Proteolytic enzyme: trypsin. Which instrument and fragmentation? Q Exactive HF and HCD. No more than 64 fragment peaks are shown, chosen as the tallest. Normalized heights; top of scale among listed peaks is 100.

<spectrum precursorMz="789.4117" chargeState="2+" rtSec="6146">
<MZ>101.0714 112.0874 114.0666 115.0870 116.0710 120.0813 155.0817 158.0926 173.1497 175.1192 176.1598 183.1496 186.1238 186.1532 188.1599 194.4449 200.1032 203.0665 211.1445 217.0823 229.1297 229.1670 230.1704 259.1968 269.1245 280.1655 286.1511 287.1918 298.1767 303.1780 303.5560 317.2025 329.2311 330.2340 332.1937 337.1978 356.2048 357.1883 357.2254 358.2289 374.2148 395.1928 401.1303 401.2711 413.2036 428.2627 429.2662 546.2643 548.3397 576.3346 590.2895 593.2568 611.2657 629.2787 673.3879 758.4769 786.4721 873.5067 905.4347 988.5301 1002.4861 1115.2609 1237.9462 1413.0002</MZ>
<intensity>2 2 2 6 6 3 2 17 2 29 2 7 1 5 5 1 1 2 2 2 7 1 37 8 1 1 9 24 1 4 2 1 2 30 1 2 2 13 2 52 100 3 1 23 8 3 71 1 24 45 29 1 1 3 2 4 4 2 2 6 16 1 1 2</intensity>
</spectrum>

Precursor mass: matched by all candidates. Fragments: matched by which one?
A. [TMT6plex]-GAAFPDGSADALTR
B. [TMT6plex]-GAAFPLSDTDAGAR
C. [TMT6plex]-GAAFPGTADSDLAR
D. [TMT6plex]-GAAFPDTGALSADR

B

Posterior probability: 0.99
Peak annotations: immonium R-NH3 (112.09), immonium F (120.08), y_1-NH3 (158.09), y_1 (175.12), PL-CO internal (183.15), AGA internal (200.10), SD internal (203.07), PL internal (211.14), DT internal (217.08), y_2-NH3 (229.13), intact tag (230.17), a_1 (259.20), PLS-H2O internal (280.17), y_3-NH3 (286.15), b_1 (287.19), PLS internal (298.18), y_3 (303.18), a_2 (330.23), y_4-H2O (356.20), y_4-NH3 (357.19), b_2 (358.23), y_4 (374.21), a_3 (401.27), PLSD internal (413.20), b_3 (429.27), a_4 (548.34), b_4 (576.33), y_6 (590.29), PLSDTD internal (629.28), b_5 (673.39), a_6 (758.48), b_6 (786.47), b_7 (873.51), y_9 (905.43), b_8 (988.53), y_10 (1002.49)